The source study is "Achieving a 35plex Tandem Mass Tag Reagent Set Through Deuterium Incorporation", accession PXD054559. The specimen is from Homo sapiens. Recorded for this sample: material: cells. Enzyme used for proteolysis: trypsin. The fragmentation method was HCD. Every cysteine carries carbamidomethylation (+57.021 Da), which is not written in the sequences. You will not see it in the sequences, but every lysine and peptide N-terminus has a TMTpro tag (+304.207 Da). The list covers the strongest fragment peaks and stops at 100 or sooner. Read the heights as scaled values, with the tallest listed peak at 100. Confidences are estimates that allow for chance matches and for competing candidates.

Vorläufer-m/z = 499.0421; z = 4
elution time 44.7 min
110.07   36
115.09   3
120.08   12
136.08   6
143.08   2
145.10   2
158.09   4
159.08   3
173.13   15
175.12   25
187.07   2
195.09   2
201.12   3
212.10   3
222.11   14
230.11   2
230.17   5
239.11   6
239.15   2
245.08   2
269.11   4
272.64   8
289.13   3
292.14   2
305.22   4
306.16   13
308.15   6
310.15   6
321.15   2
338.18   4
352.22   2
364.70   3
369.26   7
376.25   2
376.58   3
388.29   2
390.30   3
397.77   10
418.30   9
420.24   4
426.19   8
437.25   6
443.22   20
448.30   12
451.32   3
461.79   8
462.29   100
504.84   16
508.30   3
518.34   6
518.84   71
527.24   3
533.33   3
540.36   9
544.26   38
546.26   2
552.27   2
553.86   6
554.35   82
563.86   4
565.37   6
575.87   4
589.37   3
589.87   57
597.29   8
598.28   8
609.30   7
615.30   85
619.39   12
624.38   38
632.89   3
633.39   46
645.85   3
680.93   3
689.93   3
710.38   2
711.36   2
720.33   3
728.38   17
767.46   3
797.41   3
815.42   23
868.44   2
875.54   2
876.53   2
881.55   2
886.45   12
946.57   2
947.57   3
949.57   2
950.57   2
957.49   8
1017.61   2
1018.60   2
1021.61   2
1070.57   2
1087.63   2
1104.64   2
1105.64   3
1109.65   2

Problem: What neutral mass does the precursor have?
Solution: 1992.139 Da, which is the difference m/z − 1.00728 multiplied by 4.

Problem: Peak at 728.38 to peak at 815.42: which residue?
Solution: The gap is 87.04, which matches serine (S), residue mass 87.03.

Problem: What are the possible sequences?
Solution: KGEIAASIATHMR (99%)

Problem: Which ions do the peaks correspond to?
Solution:
  110.07 Imm-H
  115.09 int. AA-CO
  143.08 int. AA
  158.09 y1-NH3
  159.08 int. AS
  173.13 int. SI-CO
  175.12 y1
  187.07 int. GE
  201.12 int. SI
  212.10 int. AAS-H2O
  222.11 y3++
  230.11 int. AAS
  239.11 int. TH
  269.11 int. HM
  272.64 y4++
  289.13 y2-NH3
  292.14 int. ATH-H2O
  305.22 whole tag
  306.16 y2
  308.15 y5++
  310.15 int. ATH
  364.70 y6++
  369.26 b1++
  397.77 b2++
  426.19 y3-NH3
  443.22 y3
  462.29 b3++
  518.84 b4++
  527.24 y4-NH3
  544.26 y4
  554.35 b5++
  589.87 b6++
  597.29 y5-H2O
  598.28 y5-NH3
  615.30 y5
  624.38 b7-H2O++
  633.39 b7++
  680.93 b8-H2O++
  689.93 b8++
  710.38 y6-H2O
  711.36 y6-NH3
  728.38 y6
  767.46 b10-NH3++
  797.41 y7-H2O
  815.42 y7
  868.44 y8-H2O
  886.45 y8
  957.49 y9
  1070.57 y10

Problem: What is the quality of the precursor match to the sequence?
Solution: Calculated m/z: 499.0432; error: -2.1 ppm.

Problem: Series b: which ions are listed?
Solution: b1, b2, b3, b4, b5, b6, b7 and b8.